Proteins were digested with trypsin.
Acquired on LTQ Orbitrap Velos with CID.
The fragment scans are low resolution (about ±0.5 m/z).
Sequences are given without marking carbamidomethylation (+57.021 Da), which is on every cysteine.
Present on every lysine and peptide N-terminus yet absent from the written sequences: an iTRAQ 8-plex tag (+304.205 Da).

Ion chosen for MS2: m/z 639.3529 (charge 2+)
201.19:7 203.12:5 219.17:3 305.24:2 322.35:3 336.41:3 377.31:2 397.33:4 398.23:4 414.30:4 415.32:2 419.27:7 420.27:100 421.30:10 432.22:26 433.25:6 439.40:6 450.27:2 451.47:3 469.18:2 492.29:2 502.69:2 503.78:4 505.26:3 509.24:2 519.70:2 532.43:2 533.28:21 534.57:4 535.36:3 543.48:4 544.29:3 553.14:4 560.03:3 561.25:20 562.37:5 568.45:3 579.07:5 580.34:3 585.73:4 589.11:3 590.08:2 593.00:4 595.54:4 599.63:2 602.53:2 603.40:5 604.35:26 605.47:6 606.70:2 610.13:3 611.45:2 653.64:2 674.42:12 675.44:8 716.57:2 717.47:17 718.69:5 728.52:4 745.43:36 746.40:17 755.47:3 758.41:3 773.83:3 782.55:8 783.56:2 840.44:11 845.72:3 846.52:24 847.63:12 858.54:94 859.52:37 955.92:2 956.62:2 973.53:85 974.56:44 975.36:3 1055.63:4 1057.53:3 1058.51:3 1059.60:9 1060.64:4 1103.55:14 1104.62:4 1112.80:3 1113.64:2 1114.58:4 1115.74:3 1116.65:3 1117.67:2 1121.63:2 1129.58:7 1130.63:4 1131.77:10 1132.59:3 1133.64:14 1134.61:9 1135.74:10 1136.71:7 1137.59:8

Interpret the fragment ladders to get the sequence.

For the precursor at m/z 639.3529 in charge state 2+, the neutral mass is 1276.691 Da.

Take water plus a proton (19.018) as the start and read the y series from the C-terminus:
y ion 432.22: +413.20 = a gap, not read here
y ion 561.25: +129.03 = E
y ion 674.42: +113.17 = L/I
y ion 745.43: +71.01 = A
y ion 858.54: +113.11 = L/I
Taking the last y ion from MH+ leaves 419.16 = D with the terminal +304.21

Reading the b ions from the N-terminus, with a proton (1.007) as the start:
b1 420.27: +419.26 = D with the terminal +304.21
b2 533.28: +113.01 = L/I
b3 604.35: +71.07 = A
b4 717.47: +113.12 = L/I
b5 846.52: +129.05 = E
b7 1103.55: +257.03 = a gap that fits A + W, or C(+57.02) + P, or E + Q, or R + T (order open)
From the final b ion to the full peptide (MH+, water subtracted): 156.14 = R

What the steps support is DLALE<gap 257.03>R; they leave the rest open. Each L may be isoleucine.

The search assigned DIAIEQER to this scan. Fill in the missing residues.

QE weighs 257.101, for the gap of 257.03.
Whole peptide: calculated 1276.693 Da, measured 1276.691.

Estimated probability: 0.99
Fragment assignments: 420.27: b1, 421.30: b1 13C, 432.22: y3, 433.25: y3 13C, 505.26: a2, 533.28: b2, 561.25: y4, 562.37: y4 13C, 604.35: b3, 605.47: b3 13C, 674.42: y5, 717.47: b4, 745.43: y6, 746.40: y6 13C, 840.44: y7-H2O, 846.52: b5, 847.63: b5 13C, 858.54: y7, 859.52: y7 13C, 956.62: b6-H2O, 1103.55: b7, 1104.62: b7 13C